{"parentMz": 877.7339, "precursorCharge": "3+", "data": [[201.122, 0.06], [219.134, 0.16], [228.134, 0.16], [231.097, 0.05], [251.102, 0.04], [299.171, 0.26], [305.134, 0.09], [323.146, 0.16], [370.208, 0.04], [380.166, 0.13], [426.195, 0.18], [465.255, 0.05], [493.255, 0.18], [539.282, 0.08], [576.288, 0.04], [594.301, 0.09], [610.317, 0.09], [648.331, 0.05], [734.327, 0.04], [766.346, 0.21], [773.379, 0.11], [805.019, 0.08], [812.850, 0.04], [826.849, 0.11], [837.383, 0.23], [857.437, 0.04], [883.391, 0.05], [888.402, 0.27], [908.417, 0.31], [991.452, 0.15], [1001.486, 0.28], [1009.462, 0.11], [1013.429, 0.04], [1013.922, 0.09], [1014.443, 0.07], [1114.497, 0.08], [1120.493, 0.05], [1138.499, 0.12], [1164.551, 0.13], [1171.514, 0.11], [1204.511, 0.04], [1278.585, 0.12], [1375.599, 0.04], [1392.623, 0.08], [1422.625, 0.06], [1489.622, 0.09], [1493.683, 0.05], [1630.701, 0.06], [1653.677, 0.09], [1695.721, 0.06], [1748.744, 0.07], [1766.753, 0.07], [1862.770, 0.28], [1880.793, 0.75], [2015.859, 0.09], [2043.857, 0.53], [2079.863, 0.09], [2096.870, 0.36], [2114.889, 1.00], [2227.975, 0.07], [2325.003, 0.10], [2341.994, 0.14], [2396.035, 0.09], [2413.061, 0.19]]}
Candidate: ANHGLTGDAATETNNYIDYAINALS, carrying a sodium ion in place of a proton (+21.982 Da) at an undetermined site, fairly high
Protein: C-phycocyanin subunit alpha (cpcA, P03943)
Residues: 138-162
Peak identities: 201.12 is y2-H2O; 219.13 is y2; 228.13 is internal IN; 231.10 is internal TE; 299.17 is internal AIN; 305.13 is b3-H2O; 323.15 is b3; 370.21 is internal AINA; 380.17 is b4; 465.26 is a5; 493.26 is b5; 576.29 is b6-H2O; 594.30 is b6; 734.33 is b15²⁺; 766.35 is b8; 837.38 is b9; 888.40 is y8; 908.42 is b10; 991.45 is b11-H2O; 1001.49 is y9; 1009.46 is b11; 1013.43 is b19-H2O²⁺; 1013.92 is b19-NH3²⁺; 1114.50 is b21²⁺; 1120.49 is b12-H2O; 1138.50 is b12; 1164.55 is y10; 1171.51 is b22²⁺; 1278.59 is y11; 1375.60 is y12-NH3; 1392.62 is y12; 1493.68 is y13; 1630.70 is b16; 1862.77 is b18-H2O; 1880.79 is b18; 2015.86 is a19; 2043.86 is b19; 2096.87 is b20-H2O; 2114.89 is b20; 2227.98 is b21; 2325.00 is b22-NH3; 2341.99 is b22; 2396.04 is b23-NH3; 2413.06 is b23

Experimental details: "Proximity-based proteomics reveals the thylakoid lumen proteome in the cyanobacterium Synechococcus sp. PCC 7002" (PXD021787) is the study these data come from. The study covers Synechococcus sp. and Picosynechococcus sp. PCC 7002. Recorded for this sample: strain: PCC 7002; material: cells; medium: A+ medium, 37 °C, continuous light; treatment: biotin-phenol 2.5 mM 30 min then H2O2 10 mM 1 min (APEX2 labelling); extract: streptavidin enrichment of biotinylated proteins, on-bead trypsin digest. Digestion enzyme: trypsin. Mass spectrometer used: Q Exactive HF-X. Fragment peaks have been charge-reduced to 1+ wherever their charge could be determined.